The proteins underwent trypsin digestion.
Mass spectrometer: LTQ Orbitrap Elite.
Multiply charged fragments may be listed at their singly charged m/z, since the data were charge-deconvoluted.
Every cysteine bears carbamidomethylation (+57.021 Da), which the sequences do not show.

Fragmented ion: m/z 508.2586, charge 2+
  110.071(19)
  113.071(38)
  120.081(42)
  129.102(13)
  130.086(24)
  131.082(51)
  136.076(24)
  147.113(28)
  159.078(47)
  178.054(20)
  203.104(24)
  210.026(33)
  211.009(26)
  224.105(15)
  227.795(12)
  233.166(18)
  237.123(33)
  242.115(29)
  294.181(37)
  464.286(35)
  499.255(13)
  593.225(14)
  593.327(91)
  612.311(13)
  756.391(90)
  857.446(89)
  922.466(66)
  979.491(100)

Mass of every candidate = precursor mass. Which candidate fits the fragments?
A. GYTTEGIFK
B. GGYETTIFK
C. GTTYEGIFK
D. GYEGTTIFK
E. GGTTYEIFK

Choose C, GTTYEGIFK. b and y ions with a match: 4 for A, 2 for B, 7 for C, 2 for D and 2 for E.

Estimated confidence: 99%
Assignments: 593.33 = y5, 756.39 = y6, 857.45 = y7, 131.08 = a2, 159.08 = b2, 120.08 = F immonium, 294.18 = y2, 464.29 = y4, 242.12 = b3-H2O, 147.11 = y1, 130.09 = y1-NH3, 136.08 = Y immonium, 203.10 = int(TT), 129.10 = y1-H2O, 499.26 = precursor-H2O^2+